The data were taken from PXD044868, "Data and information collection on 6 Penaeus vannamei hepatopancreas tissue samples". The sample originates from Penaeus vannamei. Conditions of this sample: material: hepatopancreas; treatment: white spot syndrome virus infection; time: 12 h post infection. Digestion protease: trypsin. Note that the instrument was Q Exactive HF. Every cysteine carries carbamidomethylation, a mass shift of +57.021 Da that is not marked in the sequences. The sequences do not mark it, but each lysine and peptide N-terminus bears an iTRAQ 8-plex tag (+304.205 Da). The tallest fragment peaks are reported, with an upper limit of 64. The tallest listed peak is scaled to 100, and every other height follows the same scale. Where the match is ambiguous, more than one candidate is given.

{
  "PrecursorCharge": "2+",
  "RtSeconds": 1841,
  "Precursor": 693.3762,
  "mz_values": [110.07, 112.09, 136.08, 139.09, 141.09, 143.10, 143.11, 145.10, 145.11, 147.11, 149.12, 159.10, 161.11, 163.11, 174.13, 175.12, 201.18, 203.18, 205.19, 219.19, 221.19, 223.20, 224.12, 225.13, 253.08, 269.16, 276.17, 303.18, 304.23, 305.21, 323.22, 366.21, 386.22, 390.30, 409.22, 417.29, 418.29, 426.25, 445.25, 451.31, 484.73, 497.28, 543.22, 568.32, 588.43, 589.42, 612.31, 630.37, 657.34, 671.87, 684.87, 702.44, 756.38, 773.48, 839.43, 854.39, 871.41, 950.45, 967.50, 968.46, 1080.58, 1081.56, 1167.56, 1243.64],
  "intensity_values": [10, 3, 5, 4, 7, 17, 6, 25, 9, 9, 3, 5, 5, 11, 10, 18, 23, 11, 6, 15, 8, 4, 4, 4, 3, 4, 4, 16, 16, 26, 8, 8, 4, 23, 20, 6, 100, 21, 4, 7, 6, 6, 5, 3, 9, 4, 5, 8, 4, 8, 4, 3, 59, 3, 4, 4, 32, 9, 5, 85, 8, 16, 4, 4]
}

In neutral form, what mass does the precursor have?
It is 1384.738 Da, since (m/z − 1.00728) × 2 gives that value.

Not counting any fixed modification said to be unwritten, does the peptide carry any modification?
Yes, deamidation on N3.

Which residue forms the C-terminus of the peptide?
Residue: arginine (R).

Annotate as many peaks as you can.
175.12 = y1, 426.25 = y4, 497.28 = y5, 568.32 = y6, 756.38 = y8, 871.41 = y9, 968.46 = y10, 484.73 = y10²⁺, 418.29 = b1, 630.37 = b3, 409.22 = y4-NH3, 854.39 = y9-NH3, 390.30 = a1, 112.09 = imm(R-NH3)

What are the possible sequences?
LPN[+0.9840]GMAAPPGR
Certainty: very strong, 99%

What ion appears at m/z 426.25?
m/z 426.25: y4, the last 4 residues (PPGR), charge 1+.